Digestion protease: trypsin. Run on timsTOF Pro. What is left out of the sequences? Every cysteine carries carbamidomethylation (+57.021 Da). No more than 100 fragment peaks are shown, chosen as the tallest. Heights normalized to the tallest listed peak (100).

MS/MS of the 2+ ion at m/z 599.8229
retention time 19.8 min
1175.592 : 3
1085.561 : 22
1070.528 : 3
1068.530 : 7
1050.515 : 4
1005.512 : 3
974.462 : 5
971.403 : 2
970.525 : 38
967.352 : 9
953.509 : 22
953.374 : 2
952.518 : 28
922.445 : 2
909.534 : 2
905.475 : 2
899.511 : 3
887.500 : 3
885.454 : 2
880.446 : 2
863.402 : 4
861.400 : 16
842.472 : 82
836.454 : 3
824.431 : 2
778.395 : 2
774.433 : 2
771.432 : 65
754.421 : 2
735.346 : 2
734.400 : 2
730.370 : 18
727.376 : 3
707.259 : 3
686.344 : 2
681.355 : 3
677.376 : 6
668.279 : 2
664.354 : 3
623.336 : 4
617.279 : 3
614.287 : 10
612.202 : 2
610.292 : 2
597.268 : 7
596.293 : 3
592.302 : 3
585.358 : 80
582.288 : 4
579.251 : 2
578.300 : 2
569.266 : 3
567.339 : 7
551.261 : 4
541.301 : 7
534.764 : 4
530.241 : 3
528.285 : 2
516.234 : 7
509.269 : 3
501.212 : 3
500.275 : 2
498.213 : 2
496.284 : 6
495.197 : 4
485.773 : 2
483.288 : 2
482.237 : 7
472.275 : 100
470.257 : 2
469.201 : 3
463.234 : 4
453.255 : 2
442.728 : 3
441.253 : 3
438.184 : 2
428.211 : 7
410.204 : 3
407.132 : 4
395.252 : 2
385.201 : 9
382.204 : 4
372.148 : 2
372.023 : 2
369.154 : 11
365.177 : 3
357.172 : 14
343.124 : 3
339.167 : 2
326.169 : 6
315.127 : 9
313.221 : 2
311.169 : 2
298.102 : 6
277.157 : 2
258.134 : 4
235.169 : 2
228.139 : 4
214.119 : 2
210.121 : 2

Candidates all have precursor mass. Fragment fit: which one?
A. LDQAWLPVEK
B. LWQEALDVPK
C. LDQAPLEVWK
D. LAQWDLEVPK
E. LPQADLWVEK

The answer is A.

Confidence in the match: 0.99
Ions assigned:
472.275	y(4)
585.358	y(5) +L
771.432	y(6) +W
842.472	y(7) +A
970.525	y(8) +Q
485.773	y(8)²⁺
1085.561	y(9) +D
357.172	b(3) +LDQ
428.211	b(4) +A
614.287	b(5) +W
727.376	b(6) +L
824.431	b(7) +P
567.339	y(5)-H2O
754.421	y(6)-NH3
952.518	y(8)-H2O
953.509	y(8)-NH3
1068.530	y(9)-NH3
534.764	y(9)-NH3²⁺
339.167	b(3)-H2O
410.204	b(4)-H2O
596.293	b(5)-H2O
597.268	b(5)-NH3
905.475	b(8)-H2O
315.127	int. DQA
326.169	int. PVE